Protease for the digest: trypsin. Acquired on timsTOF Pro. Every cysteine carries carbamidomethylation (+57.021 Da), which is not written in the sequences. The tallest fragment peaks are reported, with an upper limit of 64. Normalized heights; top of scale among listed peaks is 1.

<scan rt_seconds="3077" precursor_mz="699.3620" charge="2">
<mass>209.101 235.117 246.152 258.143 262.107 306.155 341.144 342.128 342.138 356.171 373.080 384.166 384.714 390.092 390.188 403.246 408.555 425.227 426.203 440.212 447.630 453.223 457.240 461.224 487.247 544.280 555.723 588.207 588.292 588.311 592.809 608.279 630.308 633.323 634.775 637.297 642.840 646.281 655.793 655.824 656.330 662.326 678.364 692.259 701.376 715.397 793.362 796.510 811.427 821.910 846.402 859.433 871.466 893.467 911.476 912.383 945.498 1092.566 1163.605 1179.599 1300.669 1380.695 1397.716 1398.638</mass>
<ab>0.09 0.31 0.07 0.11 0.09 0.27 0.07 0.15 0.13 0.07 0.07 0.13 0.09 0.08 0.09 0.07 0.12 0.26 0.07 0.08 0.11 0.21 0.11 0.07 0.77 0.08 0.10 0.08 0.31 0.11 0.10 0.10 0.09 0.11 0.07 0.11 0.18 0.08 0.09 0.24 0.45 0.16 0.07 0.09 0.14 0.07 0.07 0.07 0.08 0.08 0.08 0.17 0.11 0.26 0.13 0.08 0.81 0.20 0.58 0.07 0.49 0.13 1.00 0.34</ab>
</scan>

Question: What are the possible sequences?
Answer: PHAFPFLTPDQK
Match probability: 99%

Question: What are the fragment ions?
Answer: y4 at 487.25; y5 at 588.29; y6 at 701.38; y8 at 945.50; y9 at 1092.57; y10 at 1163.61; y11 at 1300.67; b2 at 235.12; b3 at 306.16; b4 at 453.22; b8 at 911.48; y2-17 at 258.14; b8-18 at 893.47; a4 at 425.23; precursor at 1397.72; int HA at 209.10; int PDQ at 341.14; int HAF at 356.17

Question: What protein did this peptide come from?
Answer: Fructose-bisphosphate aldolase A (B5DGM7, Salmo salar), residues 2 to 13; the same sequence is also encoded elsewhere (other genes: 5).